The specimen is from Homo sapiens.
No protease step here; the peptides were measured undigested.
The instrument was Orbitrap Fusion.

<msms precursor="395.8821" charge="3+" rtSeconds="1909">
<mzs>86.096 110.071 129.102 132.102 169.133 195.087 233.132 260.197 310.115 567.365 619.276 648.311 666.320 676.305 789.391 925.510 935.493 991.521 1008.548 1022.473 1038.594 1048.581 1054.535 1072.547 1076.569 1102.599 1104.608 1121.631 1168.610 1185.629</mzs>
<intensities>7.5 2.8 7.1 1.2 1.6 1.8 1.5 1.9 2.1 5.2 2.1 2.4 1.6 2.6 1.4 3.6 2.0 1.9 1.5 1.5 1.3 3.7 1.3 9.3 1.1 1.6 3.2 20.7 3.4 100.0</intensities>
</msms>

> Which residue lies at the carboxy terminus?
Leucine or isoleucine, L/I.

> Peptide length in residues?
The peptide has 10 residues.

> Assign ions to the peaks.
  132.102 y1 +I
  260.197 y2 +K
  567.365 y5 +GHI
  925.510 y8 +DKD
  1038.594 y9 +L
  619.276 b5
  1054.535 b9
  233.132 a2
  1185.629 p
  86.096 imm L/I
  110.071 imm H

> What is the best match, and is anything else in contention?
M(+15.99)LDKDGHIKI, 99%

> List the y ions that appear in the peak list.
y1, y2, y5, y8 and y9.

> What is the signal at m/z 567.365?
m/z 567.365 is due to y5, that is, the last 5 residues (GHIKI), charge 1+.

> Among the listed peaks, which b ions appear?
b5 and b9.